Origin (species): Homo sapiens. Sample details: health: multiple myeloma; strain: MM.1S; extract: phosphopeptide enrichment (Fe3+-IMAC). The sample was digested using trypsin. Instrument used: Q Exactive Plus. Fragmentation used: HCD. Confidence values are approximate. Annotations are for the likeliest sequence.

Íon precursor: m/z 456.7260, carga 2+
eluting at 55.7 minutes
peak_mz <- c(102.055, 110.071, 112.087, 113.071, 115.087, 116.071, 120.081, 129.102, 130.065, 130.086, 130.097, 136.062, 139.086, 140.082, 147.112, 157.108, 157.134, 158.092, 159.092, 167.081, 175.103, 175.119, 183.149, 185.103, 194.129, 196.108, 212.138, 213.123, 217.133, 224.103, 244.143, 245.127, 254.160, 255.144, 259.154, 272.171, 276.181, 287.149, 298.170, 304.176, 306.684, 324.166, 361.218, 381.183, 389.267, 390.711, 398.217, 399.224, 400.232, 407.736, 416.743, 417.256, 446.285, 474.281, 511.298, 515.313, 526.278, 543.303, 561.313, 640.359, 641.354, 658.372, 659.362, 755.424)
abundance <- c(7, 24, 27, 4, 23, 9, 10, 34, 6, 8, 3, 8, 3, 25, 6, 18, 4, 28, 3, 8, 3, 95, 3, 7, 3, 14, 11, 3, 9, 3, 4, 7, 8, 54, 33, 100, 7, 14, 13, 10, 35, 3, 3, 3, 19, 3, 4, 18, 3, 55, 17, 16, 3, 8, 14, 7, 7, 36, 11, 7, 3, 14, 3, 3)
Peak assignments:
mz,ion
112.087,Imm-R-NH3
120.081,Imm-F
157.108,y1-H2O
158.092,y1-NH3
175.119,y1
254.160,y2-H2O
255.144,y2-NH3
272.171,y2
276.181,a2
287.149,b2-NH3
304.176,b2
389.267,a3
398.217,y4-H3PO4
400.232,b3-NH3
407.736,precursor-H3PO4++
417.256,b3
446.285,a4
474.281,b4
511.298,y5-H3PO4
543.303,b5-H3PO4
640.359,b6-H3PO4
Plausible peptides:
1. RFIGS[Phospho]PR (firm)
Theoretical neutral mass: 911.4379 Da | Precursor error: -0.4 ppm | Matched intensity: 56% | Bond coverage: 5 of 6 | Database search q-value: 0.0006 | Taxon: Homo sapiens